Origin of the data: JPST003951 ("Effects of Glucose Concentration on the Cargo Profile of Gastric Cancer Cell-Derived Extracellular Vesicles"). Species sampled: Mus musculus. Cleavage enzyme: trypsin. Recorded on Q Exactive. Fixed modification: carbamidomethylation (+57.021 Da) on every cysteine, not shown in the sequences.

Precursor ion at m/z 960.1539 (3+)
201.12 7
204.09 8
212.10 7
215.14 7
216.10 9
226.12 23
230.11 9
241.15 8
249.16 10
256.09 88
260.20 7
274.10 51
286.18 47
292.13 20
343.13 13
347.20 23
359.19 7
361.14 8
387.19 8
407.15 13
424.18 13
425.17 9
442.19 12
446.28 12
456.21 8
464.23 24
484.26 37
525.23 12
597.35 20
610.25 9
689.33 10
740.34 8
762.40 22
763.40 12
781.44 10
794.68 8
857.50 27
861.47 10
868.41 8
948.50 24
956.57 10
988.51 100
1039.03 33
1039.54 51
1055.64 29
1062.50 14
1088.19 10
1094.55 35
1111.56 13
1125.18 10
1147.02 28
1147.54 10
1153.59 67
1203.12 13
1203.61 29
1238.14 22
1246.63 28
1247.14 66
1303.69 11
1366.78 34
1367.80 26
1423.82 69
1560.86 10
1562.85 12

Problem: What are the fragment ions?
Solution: 201.12 = IS internal, 212.10 = TQ-H2O internal, 230.11 = TQ internal, 256.09 = b3-H2O, 274.10 = b3, 347.20 = y3, 359.19 = a4, 387.19 = b4, 456.21 = b5-H2O, 484.26 = y4, 597.35 = y5, 857.50 = y7, 956.57 = y8, 988.51 = y18++, 1039.03 = y19++, 1039.54 = y19++ iso1, 1055.64 = y9, 1094.55 = y20-NH3++, 1153.59 = y21++, 1203.12 = y22++, 1238.14 = y23-NH3++, 1246.63 = y23++, 1247.14 = y23++ iso1, 1366.78 = y12, 1423.82 = y13, 1560.86 = y14

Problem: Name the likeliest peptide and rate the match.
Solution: GSEISVTQTPACSHGPVDVVFLLHATR, 0.99

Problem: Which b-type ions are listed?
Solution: b3 and b4.

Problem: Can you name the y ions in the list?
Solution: y3, y4, y5, y7, y8, y9, y12, y13, y14, y18, y19, y21, y22 and y23.

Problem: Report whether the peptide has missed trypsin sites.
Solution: Missed cleavages: none.

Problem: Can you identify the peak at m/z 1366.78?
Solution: m/z 1366.78 = y12; the last 12 residues (PVDVVFLLHATR), charge 1+.